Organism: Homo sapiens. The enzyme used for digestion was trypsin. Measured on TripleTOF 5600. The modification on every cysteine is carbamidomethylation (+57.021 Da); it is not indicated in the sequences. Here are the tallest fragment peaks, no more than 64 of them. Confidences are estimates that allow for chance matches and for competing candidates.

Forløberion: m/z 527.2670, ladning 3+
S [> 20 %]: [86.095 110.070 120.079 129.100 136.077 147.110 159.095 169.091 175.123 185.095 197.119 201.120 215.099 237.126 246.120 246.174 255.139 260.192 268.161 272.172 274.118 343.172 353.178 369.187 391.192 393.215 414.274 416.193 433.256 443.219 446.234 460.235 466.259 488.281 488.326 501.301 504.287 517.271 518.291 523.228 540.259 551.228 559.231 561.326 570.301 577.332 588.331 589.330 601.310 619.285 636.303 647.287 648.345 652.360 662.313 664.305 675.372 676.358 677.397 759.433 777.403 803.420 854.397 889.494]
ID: CIYNLLQSSSPAVK (90%)
PTMs: only the fixed ones
Molecular formula: C69H114N18O22S
Monoisotopic mass: 1578.8076 Da
Mass error: -18.0 ppm
Protein: Coatomer subunit beta (COPB1, P53618)
Species: Homo sapiens
Explained peaks: imm(L/I) 86.095; y1-H2O 129.100; imm(Y) 136.077; y1 147.110; int(PAV) 268.161; b2 274.118; int(IYN) 391.192; y8-H2O(2+) 393.215; y4 414.274; y5 501.301; a4 523.228; b4 551.228; y6 588.331; b5-NH3 647.287; b5 664.305; y7 675.372; b6 777.403; y8 803.420